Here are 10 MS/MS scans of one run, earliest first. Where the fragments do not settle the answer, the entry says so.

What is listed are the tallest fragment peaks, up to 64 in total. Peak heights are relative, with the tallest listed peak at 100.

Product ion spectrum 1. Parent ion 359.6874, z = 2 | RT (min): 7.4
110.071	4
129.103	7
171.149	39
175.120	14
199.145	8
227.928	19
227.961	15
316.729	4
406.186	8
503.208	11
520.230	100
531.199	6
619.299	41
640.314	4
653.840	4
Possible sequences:
  VVGGAC[+57.0215]R (confidence 95%)
PTMs: carbamidomethylation on C6 | Bond coverage: 4 of 6 | Protein match: Titin (Ttn, A2ASS6) | Location: 5013-5019 | Order taken from the database: A5-C6
Matched peaks:
- a2, 171.149
- y1, 175.120
- b2, 199.145
- y3, 406.186
- y5-NH3, 503.208
- y5, 520.230
- y6, 619.299

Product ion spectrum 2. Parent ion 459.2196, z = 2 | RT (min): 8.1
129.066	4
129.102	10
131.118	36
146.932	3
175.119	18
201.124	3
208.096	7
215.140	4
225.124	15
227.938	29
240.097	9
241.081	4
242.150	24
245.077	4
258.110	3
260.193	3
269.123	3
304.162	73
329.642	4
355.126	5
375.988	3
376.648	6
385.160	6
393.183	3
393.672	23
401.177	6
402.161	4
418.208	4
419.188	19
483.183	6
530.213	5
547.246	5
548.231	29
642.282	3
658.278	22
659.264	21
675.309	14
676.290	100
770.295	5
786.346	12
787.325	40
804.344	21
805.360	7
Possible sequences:
  LQQEN[+0.9840]ER (confidence 99%)
PTMs: deamidation on N5 | Bond coverage: 6 of 6 | Order taken from the database: none
Matched peaks:
- y1, 175.119
- b2-NH3, 225.124
- internal QE-H2O, 240.097
- b2, 242.150
- internal EN[+0.9840], 245.077
- internal QE, 258.110
- y2, 304.162
- y5-H2O++, 329.642
- y6-H2O++, 393.672
- y3-H2O, 401.177
- y3-NH3, 402.161
- y3, 419.188
- y4, 548.231
- y5-H2O, 658.278
- y5-NH3, 659.264
- y5, 676.290
- y6-NH3, 787.325
- y6, 804.344

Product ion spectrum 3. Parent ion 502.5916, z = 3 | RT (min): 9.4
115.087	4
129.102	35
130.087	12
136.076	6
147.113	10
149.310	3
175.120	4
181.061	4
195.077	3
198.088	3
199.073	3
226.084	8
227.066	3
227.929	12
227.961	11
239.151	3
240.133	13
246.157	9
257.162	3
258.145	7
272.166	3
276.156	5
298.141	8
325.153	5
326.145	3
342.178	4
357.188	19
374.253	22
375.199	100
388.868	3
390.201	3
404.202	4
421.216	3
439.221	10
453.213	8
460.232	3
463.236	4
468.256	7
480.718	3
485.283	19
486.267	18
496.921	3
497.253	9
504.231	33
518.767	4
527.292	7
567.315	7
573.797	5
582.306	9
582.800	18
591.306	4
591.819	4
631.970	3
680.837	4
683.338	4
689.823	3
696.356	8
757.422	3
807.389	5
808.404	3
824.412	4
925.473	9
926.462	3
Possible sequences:
  QD[-18.0106]VQKTQEKYEK (confidence 65%)
Matched peaks:
- y1-H2O, 129.102
- y1-NH3, 130.087
- Y immonium, 136.076
- y1, 147.113
- a2, 198.088
- b2, 226.084
- y2-H2O, 258.145
- y2, 276.156
- b3, 325.153
- y6-NH3++, 404.202
- y3-H2O, 421.216
- y3, 439.221
- b4, 453.213
- y7++, 463.236
- internal QKTQ, 486.267
- precursor-NH3+++, 496.921
- y8-NH3++, 518.767
- y8++, 527.292
- y4, 567.315
- y9-H2O++, 582.306
- y9-NH3++, 582.800
- y9++, 591.306
- y11-NH3++, 680.837
- y5, 696.356
- y6-NH3, 807.389
- y6, 824.412
- y7, 925.473

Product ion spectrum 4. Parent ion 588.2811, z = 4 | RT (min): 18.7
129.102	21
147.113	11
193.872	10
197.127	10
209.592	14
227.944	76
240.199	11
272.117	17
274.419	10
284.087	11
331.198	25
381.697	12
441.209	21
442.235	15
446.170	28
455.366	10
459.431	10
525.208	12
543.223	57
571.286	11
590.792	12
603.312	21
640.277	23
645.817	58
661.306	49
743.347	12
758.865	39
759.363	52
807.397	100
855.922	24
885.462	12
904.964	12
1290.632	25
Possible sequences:
  SC[+71.0371]SPPPPPPEPTSEGRDSGKEK (confidence 35%)
Matched peaks:
- y1-H2O, 129.102
- y1, 147.113
- b4, 446.170
- b5-H2O, 525.208
- b5, 543.223
- b6, 640.277
- y12++, 645.817
- y14++, 758.865
- y14++ iso1, 759.363
- y15++, 807.397
- y16++, 855.922
- y12, 1290.632

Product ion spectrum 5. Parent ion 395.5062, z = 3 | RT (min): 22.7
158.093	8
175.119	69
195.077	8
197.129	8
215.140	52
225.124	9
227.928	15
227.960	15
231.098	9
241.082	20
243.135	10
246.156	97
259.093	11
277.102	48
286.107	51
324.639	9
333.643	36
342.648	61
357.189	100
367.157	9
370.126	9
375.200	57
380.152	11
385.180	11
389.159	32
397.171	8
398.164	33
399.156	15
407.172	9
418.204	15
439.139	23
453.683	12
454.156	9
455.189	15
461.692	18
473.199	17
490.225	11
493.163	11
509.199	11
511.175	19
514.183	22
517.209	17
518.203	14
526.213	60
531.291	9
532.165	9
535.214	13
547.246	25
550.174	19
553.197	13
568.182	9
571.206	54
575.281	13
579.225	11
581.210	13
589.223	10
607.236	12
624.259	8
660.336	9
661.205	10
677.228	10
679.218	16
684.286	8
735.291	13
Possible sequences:
  IEEELGDEAR with an aluminium ion in place of three protons (+23.958 Da) (unlocalised) (confidence 90%)
Matched peaks:
- y1-NH3, 158.093
- y1, 175.119
- a2, 215.140
- b2-H2O, 225.124
- internal EE-CO, 231.098
- internal EE-H2O, 241.082
- b2, 243.135
- y2, 246.156
- internal EE, 259.093
- y5-H2O++, 277.102
- y5++, 286.107
- y6-H2O++, 333.643
- y6++, 342.648
- y3-H2O, 357.189
- y3, 375.200
- y7-H2O++, 398.164
- y7++, 407.172
- internal ELGD[+23.9581], 439.139
- y4, 514.183
- y5-H2O, 553.197
- y5, 571.206
- y6, 684.286

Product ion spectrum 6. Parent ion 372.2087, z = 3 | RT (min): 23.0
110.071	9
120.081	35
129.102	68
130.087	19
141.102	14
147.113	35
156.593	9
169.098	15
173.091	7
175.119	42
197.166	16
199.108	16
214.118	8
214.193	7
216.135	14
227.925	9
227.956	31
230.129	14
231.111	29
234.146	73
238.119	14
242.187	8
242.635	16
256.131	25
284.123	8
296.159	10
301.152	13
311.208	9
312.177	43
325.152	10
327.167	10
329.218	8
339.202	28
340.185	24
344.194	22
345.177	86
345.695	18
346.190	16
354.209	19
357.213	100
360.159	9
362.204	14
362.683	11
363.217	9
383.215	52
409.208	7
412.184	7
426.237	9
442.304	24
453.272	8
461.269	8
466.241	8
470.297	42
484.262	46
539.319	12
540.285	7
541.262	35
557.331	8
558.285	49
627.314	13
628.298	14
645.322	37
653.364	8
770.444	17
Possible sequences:
  KLDLSN[-17.0265]VQSK (confidence 55%)
  KLDLSNVQ[-17.0265]SK (confidence 15%)
The fragments leave the site open.
Matched peaks (best match):
- y1-H2O, 129.102
- y1-NH3, 130.087
- y1, 147.113
- y3-NH3++, 173.091
- a2, 214.193
- y2-H2O, 216.135
- y2, 234.146
- b2, 242.187
- internal SN[-17.0265]V, 284.123
- internal N[-17.0265]VQ, 325.152
- a3, 329.218
- b3-H2O, 339.202
- b3-NH3, 340.185
- y3-H2O, 344.194
- y3-NH3, 345.177
- b3, 357.213
- y3, 362.204
- internal SN[-17.0265]VQ, 412.184
- a4, 442.304
- b4-NH3, 453.272
- y4, 461.269
- b4, 470.297
- b5-H2O, 539.319
- y5-NH3, 541.262
- b5, 557.331
- y5, 558.285
- y6-H2O, 627.314
- y6-NH3, 628.298
- y6, 645.322

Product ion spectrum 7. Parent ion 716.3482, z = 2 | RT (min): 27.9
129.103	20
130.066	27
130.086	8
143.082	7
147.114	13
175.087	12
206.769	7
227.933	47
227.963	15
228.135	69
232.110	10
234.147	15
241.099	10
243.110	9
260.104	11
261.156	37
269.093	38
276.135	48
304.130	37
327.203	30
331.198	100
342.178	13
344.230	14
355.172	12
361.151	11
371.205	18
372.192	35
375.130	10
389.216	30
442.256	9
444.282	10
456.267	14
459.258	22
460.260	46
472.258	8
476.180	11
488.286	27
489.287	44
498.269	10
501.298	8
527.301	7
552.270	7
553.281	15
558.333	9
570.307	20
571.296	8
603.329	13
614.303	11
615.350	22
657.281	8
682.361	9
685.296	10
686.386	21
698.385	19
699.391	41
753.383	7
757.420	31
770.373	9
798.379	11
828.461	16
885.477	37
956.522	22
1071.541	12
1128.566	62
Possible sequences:
  TW[+15.9949]GDAGAAAGGGIPSK (confidence 75%)
Matched peaks:
- y1-H2O, 129.103
- y1-NH3, 130.086
- y1, 147.114
- internal GGI, 228.135
- y2, 234.147
- internal AGGG, 243.110
- a2, 276.135
- b2, 304.130
- y3, 331.198
- b3, 361.151
- internal W[+15.9949]GD, 375.130
- y4, 444.282
- b4, 476.180
- y5, 501.298
- y6, 558.333
- y7, 615.350
- y8, 686.386
- y9, 757.420
- y10, 828.461
- y11, 885.477
- y12, 956.522
- y13, 1071.541
- y14, 1128.566

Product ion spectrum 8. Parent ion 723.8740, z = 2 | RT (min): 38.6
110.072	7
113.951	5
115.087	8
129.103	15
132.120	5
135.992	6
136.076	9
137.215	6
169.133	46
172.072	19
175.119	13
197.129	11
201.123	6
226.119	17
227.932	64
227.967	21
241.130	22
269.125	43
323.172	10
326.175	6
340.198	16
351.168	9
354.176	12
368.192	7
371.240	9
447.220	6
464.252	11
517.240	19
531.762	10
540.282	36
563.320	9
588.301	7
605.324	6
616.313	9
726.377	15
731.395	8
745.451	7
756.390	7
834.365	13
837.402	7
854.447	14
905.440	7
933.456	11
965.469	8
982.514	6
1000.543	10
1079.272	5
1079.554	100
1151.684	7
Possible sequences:
  GNPVPQQYVW[+31.9898]VK (confidence 90%)
PTMs: dioxidation on W10 | Bond coverage: 8 of 11 | Protein match: Cell adhesion molecule 3 (Cadm3, Q99N28) | Location: 256-267 | Order taken from the database: G1-N2, W10-K12
Matched peaks:
- y1-H2O, 129.103
- Y immonium, 136.076
- internal PV-CO, 169.133
- b2, 172.072
- internal PV, 197.129
- internal PQ, 226.119
- a3, 241.130
- b3, 269.125
- a4, 340.198
- b4-NH3, 351.168
- internal PQQ, 354.176
- b4, 368.192
- y3-NH3, 447.220
- y3, 464.252
- internal PQQY, 517.240
- y8-NH3++, 531.762
- y8++, 540.282
- y4, 563.320
- internal PQQYV, 616.313
- y5, 726.377
- y6, 854.447
- y7, 982.514
- y8, 1079.554

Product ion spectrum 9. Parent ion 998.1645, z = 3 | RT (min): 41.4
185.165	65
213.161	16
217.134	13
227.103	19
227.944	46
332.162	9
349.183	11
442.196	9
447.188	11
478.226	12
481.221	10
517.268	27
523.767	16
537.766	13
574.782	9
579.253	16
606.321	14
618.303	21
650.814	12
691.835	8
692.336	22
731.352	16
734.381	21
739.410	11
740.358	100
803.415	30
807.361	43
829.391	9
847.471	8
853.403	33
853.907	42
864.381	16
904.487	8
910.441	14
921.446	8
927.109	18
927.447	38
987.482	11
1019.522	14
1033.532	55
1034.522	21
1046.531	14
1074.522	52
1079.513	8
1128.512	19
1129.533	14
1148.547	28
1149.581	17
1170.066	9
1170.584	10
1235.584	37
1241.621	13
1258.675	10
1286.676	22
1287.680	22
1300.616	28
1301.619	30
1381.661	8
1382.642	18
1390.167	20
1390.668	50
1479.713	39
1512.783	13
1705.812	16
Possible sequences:
  VIPSQEHLDGPLPEPFSN[+0.9840]GEIQKESSR selected as M+1 (confidence 90%)
PTMs: deamidation on N18 | Bond coverage: 14 of 26 | Protein match: Na(+)/H(+) exchange regulatory cofactor NHE-RF1 (Nherf1, P70441) | Location: 239-265 | Order taken from the database: V1-I2, P3-L8, G10-L12, P13-E14, G19-E20, S25-R27
Matched peaks:
- a2, 185.165
- b2, 213.161
- internal PE, 227.103
- y3-NH3, 332.162
- y3, 349.183
- internal PSQE, 442.196
- internal PFSN[+0.9840], 447.188
- y4, 478.226
- y9++, 517.268
- y10++, 574.782
- internal PSQEH, 579.253
- y5, 606.321
- y11++, 618.303
- y12++, 691.835
- internal PSQEHL, 692.336
- y13-H2O++, 731.352
- y6, 734.381
- y13++, 740.358
- y7, 847.471
- y15++, 853.403
- y15++ iso1, 853.907
- b8, 904.487
- y25+++, 927.109
- y25+++ iso1, 927.447
- b9, 1019.522
- y9, 1033.532
- y10, 1148.547
- y11, 1235.584
- a12, 1258.675
- b12, 1286.676
- b12 iso1, 1287.680
- y25-NH3++, 1381.661
- y12, 1382.642
- y25++, 1390.167
- y25++ iso1, 1390.668
- y13, 1479.713
- b14, 1512.783
- y15, 1705.812

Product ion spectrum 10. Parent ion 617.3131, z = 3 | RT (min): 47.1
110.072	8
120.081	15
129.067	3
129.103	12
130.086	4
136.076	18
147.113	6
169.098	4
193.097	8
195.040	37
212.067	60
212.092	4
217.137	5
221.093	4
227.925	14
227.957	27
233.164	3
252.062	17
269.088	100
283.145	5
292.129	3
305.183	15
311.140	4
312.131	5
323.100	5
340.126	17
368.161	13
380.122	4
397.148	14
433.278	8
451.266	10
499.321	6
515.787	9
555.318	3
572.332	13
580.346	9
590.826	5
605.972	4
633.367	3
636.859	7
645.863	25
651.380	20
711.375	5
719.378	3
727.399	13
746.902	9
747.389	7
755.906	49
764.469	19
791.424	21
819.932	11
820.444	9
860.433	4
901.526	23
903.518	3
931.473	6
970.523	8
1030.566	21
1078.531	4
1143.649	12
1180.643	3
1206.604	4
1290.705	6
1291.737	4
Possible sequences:
  N[-17.0265]NGAGYFLEHLAFKGTK (confidence 35%)
  NN[-17.0265]GAGYFLEHLAFKGTK (confidence 35%)
The fragments leave the site open.
Matched peaks (best match):
- H immonium, 110.072
- F immonium, 120.081
- internal GA, 129.067
- y1-H2O, 129.103
- y1-NH3, 130.086
- Y immonium, 136.076
- y1, 147.113
- internal GY-CO, 193.097
- b2-NH3, 195.040
- b2, 212.067
- internal GY, 221.093
- b3-NH3, 252.062
- b3, 269.088
- internal YF-CO, 283.145
- internal AGY, 292.129
- y3, 305.183
- internal YF, 311.140
- a4, 312.131
- b4-NH3, 323.100
- b4, 340.126
- internal GYF, 368.161
- b5-NH3, 380.122
- b5, 397.148
- y4, 433.278
- y8++, 451.266
- y9++, 515.787
- y10++, 572.332
- y5, 580.346
- y6-H2O, 633.367
- y11-H2O++, 636.859
- y11++, 645.863
- y6, 651.380
- y12++, 727.399
- y13-H2O++, 746.902
- y13-NH3++, 747.389
- y13++, 755.906
- y7, 764.469
- y14++, 791.424
- y15++, 819.932
- y8, 901.526
- y9, 1030.566
- y10, 1143.649
- y11, 1290.705

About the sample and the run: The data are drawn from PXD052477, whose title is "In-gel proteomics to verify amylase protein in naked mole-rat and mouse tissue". Species in the dataset: Mus musculus and Heterocephalus glaber. Sample details: extract: in-gel tryptic digest. The enzyme used for digestion was trypsin. MS/MS on Orbitrap Exploris 480, fragmentation by HCD.